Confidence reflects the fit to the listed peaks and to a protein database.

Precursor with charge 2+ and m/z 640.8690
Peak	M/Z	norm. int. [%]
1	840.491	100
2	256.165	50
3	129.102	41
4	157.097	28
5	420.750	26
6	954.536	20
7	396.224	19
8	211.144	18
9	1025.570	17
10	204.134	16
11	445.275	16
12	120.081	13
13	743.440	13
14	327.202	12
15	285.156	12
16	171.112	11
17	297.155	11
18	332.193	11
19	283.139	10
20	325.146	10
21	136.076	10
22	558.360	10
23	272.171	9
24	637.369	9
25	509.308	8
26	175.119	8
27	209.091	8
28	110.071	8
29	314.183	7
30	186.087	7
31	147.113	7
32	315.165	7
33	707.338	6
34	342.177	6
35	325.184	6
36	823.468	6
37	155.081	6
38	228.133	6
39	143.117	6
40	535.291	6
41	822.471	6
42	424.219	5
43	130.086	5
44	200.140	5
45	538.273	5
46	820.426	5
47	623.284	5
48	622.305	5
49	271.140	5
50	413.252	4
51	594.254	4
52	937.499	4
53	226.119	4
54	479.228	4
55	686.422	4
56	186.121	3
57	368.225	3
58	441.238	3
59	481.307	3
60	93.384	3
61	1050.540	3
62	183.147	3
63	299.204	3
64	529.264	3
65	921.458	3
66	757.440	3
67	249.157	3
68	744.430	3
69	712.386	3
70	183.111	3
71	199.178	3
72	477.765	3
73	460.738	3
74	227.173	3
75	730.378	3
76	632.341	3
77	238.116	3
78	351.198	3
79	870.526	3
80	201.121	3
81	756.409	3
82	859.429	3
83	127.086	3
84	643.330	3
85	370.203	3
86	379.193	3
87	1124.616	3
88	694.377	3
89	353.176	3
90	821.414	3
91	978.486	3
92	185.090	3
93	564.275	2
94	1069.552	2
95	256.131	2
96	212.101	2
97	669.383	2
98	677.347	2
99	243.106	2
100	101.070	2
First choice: GVVANPGQLLQGK
Probability: 99%
Modifications: none | Theoretical neutral mass: 1279.7248 Da | Error: -1.1 ppm | Intensity explained: 64% | Observed mass: 1279.723 Da
Fragment assignments:
101.070	immonium Q
127.086	int PG-CO
129.102	a2
130.086	y1-NH3
143.117	int VA-CO
147.113	y1
155.081	int PG
157.097	b2
171.112	int VA
186.087	int AN
186.121	y2-H2O
199.178	int LL-CO
204.134	y2
212.101	int NP
227.173	int LL
256.165	b3
283.139	int ANP
285.156	int VAN
299.204	a4
314.183	y3-H2O
315.165	y3-NH3
327.202	b4
332.193	y3
396.224	int PGQL
420.750	y8 2+
424.219	b5-NH3
445.275	y4
509.308	int PGQLL
558.360	y5
637.369	int PGQLLQ
686.422	y6
743.440	y7
823.468	y8-NH3
840.491	y8
954.536	y9
1025.570	y10

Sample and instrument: Biological source: Maribacter sp. MAR_2009_72. Conditions of this sample: strain: MAR_2009_72 (DSM 29384); material: cells; medium: HaHa_100V with 0.3 g/L casamino acids; treatment: galactose; dose: 2 g/L; time: harvest at OD600 0.25. Protease used: trypsin. These are HCD spectra acquired on Q Exactive HF.